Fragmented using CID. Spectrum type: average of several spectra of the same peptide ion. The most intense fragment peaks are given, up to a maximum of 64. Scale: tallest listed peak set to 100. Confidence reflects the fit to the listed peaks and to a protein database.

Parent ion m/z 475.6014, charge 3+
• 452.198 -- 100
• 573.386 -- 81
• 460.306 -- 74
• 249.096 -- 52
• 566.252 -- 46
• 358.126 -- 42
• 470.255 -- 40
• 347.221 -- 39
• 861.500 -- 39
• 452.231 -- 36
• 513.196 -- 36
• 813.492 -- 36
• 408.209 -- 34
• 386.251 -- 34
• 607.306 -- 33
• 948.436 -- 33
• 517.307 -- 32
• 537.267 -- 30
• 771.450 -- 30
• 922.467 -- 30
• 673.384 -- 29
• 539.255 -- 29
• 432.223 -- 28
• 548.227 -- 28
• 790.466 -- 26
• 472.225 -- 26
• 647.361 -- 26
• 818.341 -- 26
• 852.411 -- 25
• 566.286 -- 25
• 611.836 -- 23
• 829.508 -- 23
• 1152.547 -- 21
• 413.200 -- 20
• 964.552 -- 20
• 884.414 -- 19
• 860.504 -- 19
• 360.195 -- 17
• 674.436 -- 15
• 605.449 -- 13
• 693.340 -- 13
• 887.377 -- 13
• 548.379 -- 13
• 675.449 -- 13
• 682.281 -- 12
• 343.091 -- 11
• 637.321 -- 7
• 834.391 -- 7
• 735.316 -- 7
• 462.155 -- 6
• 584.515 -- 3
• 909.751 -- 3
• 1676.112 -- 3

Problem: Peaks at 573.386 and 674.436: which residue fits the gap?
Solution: The gap comes to 101.050. The residue that fits is threonine (T), residue mass 101.048.

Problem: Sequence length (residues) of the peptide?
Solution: 12 residues in total.

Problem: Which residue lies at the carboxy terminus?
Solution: The residue is lysine (K).

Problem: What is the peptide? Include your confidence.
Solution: WQHLADTLLSIK (confidence 99%)

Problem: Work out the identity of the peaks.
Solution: 347.221: y3, 460.306: y4, 573.386: y5, 674.436: y6, 860.504: y8, 452.198: b3, 852.411: b7, 771.450: y7-18, 834.391: b7-18, 948.436: b8-17, 675.449: y6+i

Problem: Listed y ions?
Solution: y3, y4, y5, y6 and y8.

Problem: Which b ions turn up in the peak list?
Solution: b3 and b7.

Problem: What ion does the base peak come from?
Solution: The peak at m/z 452.198 is the ion b3, which here means the first 3 residues (WQH), charge 1+.